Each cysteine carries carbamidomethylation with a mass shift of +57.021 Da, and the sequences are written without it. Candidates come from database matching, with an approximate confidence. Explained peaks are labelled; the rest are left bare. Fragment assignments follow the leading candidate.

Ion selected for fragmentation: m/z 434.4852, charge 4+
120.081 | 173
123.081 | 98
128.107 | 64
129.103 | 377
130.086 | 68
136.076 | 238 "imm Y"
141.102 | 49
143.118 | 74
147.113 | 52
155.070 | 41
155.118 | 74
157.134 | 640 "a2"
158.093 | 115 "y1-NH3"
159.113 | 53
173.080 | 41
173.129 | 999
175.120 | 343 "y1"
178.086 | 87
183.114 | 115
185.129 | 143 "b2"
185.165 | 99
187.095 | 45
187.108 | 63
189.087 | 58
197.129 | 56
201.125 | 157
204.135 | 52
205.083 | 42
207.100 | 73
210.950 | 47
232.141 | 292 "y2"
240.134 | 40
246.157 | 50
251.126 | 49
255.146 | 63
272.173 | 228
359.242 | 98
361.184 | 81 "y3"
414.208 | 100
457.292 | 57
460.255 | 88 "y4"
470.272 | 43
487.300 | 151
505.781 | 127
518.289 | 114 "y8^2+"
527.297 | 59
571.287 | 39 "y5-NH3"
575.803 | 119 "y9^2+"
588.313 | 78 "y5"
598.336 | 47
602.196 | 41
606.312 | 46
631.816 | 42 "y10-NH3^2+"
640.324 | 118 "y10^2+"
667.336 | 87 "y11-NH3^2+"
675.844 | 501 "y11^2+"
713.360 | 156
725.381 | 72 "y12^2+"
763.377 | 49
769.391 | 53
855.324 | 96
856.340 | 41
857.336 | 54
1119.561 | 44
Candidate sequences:
  ALTVAEDRYKQVEGR, secure, 99%
Modified residues: none
Theoretical neutral mass: 1733.9060 Da
Error: +3.2 ppm
Intensity explained: 40%
Residues the ladder does not order: A1-L2, R8-K10

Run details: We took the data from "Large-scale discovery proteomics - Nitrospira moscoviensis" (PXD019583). Taxon: Nitrospira moscoviensis. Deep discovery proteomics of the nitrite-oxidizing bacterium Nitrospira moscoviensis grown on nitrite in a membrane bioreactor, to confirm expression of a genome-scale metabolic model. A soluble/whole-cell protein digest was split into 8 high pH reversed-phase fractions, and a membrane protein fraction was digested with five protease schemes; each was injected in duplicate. The sample: strain: M-1; genome: NZ_CP011801.1; material: cells; medium: NOB mineral salts medium with nitrite; setting: membrane bioreactor, steady state; extract: membrane protein fraction (DDM solubilised). The protease used was trypsin. These spectra were measured on Q Exactive.